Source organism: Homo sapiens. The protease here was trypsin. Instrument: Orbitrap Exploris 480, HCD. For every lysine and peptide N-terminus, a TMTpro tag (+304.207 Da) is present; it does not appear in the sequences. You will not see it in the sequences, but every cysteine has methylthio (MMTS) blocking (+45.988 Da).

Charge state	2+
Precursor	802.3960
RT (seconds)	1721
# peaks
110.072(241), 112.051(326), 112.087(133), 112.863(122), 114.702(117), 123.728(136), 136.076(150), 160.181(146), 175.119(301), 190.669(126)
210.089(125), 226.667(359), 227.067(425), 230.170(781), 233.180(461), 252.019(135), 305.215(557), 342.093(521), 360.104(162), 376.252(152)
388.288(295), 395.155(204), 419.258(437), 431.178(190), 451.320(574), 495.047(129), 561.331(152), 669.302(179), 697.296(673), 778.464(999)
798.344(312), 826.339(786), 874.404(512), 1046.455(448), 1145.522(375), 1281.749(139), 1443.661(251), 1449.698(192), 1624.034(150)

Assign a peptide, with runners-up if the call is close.
NCEEPTEK
Probability correct: 95%

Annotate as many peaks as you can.
451.320 y1; 778.464 y4; 419.258 b1; 697.296 b3; 826.339 b4; 669.302 a3; 798.344 a4; 305.215 intact tag

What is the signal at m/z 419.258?
m/z 419.258 is identified as b1, representing the first residue (N), charge 1+.

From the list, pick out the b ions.
b1, b3 and b4.